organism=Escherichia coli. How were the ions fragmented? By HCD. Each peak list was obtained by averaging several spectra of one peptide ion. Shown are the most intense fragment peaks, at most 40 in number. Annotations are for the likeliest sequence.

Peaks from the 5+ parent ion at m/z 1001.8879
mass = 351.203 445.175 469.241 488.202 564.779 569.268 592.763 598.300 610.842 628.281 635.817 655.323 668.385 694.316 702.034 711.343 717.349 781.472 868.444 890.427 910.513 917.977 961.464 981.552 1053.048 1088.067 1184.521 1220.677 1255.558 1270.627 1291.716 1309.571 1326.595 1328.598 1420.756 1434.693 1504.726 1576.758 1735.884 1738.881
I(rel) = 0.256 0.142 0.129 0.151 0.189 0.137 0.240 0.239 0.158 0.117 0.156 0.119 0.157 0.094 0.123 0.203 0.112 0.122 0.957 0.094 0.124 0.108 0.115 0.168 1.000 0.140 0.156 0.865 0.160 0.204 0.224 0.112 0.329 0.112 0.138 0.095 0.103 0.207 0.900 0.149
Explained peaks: 445.175: internal PSME, 469.241: b6, 488.202: internal PMMQ, 598.300: b7-18, 610.842: y12(2+), 655.323: internal PVMQQA, 668.385: y6, 702.034: y21(3+), 781.472: y7, 868.444: y17(2+), 910.513: y8, 917.977: y18(2+), 981.552: y9, 1088.067: y22(2+), 1220.677: y12, 1270.627: b13, 1291.716: y13, 1420.756: y14, 1504.726: b15, 1735.884: y17
Likeliest peptide: AAPAASFPVMQQAYAAPMMQQPAQSN[+0.9840]AAAPATVPSMEAPAAAEISGHIVR 90%
Chemical formula: C217H342N60O68S4
Protein's organism: Escherichia coli
Order not fixed by the main ion series: A1-S6, F7-A13, Y14-A15, A16-A28, P30-T32, P34-M36, P39-A41, S45-R50